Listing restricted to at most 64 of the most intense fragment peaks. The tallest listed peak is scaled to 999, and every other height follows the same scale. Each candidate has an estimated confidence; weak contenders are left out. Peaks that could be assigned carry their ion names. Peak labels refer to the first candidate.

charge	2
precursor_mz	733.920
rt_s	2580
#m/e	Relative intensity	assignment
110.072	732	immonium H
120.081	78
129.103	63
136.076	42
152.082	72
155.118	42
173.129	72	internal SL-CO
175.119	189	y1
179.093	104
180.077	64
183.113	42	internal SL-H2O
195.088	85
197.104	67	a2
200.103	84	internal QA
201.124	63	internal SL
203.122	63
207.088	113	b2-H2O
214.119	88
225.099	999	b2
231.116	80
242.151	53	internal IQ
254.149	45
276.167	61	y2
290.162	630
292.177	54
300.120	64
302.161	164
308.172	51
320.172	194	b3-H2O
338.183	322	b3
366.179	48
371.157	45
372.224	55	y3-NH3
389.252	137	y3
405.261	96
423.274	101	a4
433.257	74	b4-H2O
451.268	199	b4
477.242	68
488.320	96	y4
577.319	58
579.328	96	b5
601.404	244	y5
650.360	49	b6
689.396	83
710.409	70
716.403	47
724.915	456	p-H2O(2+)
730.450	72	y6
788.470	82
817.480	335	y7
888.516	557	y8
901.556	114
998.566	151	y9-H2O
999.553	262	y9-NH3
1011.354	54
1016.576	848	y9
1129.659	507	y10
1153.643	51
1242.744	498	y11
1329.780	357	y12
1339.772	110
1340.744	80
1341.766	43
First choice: HSLIQASELVLTR
Probability correct: 0.99
Mods: none
Calculated monoisotopic mass: 1465.8253 Da
Bonds covered: 12 of 12
Protein: KICSTOR complex protein kaptin (KPTN, Q9Y664)
Position in protein: 395-407
Organism: Homo sapiens
Order not fixed by the main ion series: none

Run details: Sample: Homo sapiens. For these spectra the fragmentation method was HCD.